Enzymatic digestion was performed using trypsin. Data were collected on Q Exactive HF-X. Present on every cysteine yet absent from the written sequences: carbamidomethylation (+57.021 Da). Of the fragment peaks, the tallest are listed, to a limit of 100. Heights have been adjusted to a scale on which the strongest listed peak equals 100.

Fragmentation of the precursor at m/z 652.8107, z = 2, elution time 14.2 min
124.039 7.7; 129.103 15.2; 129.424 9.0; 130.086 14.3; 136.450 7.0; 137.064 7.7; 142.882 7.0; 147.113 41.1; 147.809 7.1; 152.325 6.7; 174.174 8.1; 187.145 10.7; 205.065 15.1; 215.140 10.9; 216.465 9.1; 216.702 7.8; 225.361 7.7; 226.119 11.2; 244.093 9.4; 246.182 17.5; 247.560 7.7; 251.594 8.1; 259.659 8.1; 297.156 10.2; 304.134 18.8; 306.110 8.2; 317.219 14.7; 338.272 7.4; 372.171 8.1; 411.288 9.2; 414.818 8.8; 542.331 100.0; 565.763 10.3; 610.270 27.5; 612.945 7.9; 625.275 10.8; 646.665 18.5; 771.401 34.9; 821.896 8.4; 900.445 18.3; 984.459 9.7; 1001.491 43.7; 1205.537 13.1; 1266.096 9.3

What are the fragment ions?
- 147.113: y1 +K
- 246.182: y2 +V
- 317.219: y3 +A
- 542.331: y5 +PQ
- 771.401: y7 +ND
- 900.445: y8 +E
- 1001.491: y9 +T
- 304.134: b3 +VGM(ox)
- 130.086: y1-NH3
- 984.459: y9-NH3
- 565.763: y10-H2O²⁺
- 129.103: a2
- 205.065: internal-GM(ox)
- 226.119: internal-PQ
- 244.093: internal-EN
- 297.156: internal-PQA
- 306.110: internal-GM(ox)T

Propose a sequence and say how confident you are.
VGM(ox)TENDPQAVK, probability 99%

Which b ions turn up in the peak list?
b3.

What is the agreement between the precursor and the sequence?
Calculated m/z 652.8112 implies an error of -0.7 ppm.